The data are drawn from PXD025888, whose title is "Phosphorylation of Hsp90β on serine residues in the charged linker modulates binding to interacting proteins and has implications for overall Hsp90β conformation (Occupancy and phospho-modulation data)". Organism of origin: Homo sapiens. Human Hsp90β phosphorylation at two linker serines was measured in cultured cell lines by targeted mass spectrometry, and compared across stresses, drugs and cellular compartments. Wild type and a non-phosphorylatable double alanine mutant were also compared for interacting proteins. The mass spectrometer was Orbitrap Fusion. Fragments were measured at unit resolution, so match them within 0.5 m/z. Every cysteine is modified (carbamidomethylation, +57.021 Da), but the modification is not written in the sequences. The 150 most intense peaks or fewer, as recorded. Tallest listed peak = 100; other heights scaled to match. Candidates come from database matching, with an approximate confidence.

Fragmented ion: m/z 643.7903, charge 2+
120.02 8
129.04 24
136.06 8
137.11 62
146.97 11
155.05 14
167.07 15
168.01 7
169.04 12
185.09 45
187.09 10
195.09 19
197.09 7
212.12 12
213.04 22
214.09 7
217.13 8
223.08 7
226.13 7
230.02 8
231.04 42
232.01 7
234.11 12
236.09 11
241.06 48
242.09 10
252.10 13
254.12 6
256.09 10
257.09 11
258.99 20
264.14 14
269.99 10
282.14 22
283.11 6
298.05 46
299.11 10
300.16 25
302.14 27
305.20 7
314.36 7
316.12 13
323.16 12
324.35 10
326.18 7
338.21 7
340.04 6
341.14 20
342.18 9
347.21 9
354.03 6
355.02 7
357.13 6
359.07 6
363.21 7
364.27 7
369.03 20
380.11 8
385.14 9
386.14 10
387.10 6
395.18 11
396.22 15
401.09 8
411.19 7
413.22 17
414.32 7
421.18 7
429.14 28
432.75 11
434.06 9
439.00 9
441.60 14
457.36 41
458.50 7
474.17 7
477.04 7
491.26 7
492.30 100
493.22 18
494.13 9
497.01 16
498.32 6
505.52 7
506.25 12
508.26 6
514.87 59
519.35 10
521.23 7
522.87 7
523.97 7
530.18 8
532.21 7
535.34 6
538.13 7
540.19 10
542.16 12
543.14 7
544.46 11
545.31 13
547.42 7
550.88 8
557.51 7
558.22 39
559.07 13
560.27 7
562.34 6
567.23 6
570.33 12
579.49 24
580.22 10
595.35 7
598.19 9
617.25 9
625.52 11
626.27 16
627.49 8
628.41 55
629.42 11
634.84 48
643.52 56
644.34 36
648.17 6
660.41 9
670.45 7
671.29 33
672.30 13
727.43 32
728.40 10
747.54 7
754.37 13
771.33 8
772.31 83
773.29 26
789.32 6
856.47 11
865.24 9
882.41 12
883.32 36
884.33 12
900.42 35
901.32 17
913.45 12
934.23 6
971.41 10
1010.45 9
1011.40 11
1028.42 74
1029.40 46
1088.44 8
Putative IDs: {"EEGAQTLEEDR[Label:13C(6)15N(4)]": 0.99}
Mods: a heavy SILAC label on R11
Chemical formula: C44[13C]6H81N11[15N]4O24
Matched intensity: 38%
Bonds covered: 9 of 10
Neutral mass: 1285.566 Da
Assignments:
| m/z | ion |
|---|---|
| 167.07 | y1-H2O |
| 185.09 | y1 |
| 231.04 | a2 |
| 241.06 | b2-H2O |
| 258.99 | b2 |
| 282.14 | y2-H2O |
| 298.05 | b3-H2O |
| 300.16 | y2 |
| 316.12 | b3 |
| 359.07 | a4 |
| 369.03 | b4-H2O |
| 411.19 | y3-H2O |
| 429.14 | y3 |
| 514.87 | y9^2 |
| 540.19 | y4-H2O |
| 558.22 | y4 |
| 559.07 | y4 isotope |
| 598.19 | b6-H2O |
| 634.84 | precursor-H2O^2 |
| 671.29 | y5 |
| 672.30 | y5 isotope |
| 754.37 | y6-H2O |
| 772.31 | y6 |
| 773.29 | y6 isotope |
| 882.41 | y7-H2O |
| 900.42 | y7 |
| 901.32 | y7 isotope |
| 971.41 | y8 |
| 1010.45 | y9-H2O |
| 1011.40 | y9-NH3 |
| 1028.42 | y9 |
| 1029.40 | y9 isotope |